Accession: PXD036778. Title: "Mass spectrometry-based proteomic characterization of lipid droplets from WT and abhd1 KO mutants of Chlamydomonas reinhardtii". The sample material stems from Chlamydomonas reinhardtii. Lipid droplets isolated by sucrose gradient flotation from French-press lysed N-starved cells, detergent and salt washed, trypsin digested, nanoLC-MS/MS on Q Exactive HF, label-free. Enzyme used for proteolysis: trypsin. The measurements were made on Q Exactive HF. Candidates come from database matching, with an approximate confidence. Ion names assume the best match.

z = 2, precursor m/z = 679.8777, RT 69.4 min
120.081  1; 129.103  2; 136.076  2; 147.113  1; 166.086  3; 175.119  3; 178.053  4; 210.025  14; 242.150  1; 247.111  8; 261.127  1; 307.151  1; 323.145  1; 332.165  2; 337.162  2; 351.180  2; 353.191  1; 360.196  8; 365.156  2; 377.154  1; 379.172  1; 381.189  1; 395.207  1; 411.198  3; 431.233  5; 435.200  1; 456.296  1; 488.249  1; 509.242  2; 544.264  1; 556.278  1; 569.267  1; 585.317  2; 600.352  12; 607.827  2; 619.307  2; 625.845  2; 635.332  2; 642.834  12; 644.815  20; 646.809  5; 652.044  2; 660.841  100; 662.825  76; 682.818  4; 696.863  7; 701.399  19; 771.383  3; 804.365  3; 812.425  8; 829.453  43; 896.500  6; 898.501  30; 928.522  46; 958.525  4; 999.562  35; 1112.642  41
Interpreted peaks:
  175.119 y1
  247.111 b2
  261.127 int M[Oxidation]L
  332.165 int M[Oxidation]LA
  360.196 b3
  431.233 b4
  456.296 y4
  600.352 y6
  701.399 y7
  812.425 y8-NH3
  829.453 y8
  928.522 y9
  999.562 y10
  1112.642 y11
Match: VM[Oxidation]LAVQTGSPLAR
Est. probability: 99%
Molecular formula: C58H103N17O18S
Monoisotopic mass: 1357.7388 Da
Precursor error: +1.5 ppm
Share of listed intensity explained: 41%